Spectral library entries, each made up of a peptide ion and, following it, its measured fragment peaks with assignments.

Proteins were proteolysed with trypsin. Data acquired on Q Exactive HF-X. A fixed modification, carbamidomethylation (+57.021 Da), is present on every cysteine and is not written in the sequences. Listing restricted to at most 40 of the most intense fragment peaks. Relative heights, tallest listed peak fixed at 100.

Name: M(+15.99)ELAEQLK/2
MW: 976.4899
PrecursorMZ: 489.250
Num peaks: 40
100.076 29
110.071 12
127.086 16
129.102 100 y1-18
130.086 58 y1-17
145.097 48
147.112 96 y1
173.092 24
175.118 15
233.041 36
243.025 18
260.196 36 y2
261.036 25
261.123 91
355.127 13
370.243 15 y3-18
371.227 18 y3-17
372.154 19 b3-18
388.228 14
388.254 18 y3
390.165 12 b3
400.149 19
403.207 79
418.158 14
443.191 27 b4-18
444.725 24
449.717 13
453.731 53
458.722 31
461.202 17 b4
480.243 27 prec-18^2
499.286 29 y4-18
501.314 12
517.297 73 y4
546.218 36
588.345 38
717.388 30
804.394 16
805.406 71
906.453 17
Probability correct: 0.95

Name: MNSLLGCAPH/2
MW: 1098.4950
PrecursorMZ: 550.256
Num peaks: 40
101.071 10
102.055 24
104.053 29 Imm-M
110.072 47 Imm-H
120.081 62
129.102 100
130.086 31
136.076 69
147.113 50
155.081 9
156.077 19 y1
159.091 10
173.092 10
173.129 61
175.119 24
201.123 24
213.087 9
218.150 9
235.119 21 y2-18
244.165 15
246.090 24 b2
253.129 52 y2
258.145 11
290.145 11
299.139 15
301.187 18
315.113 16 b3-18
333.123 16 b3
401.185 10
422.152 12
430.229 12
529.298 8
533.185 38
541.219 31 y5
600.336 18
654.300 18 y6
767.388 10 y7
772.379 19
854.419 12 y8
898.394 22
Probability correct: 0.99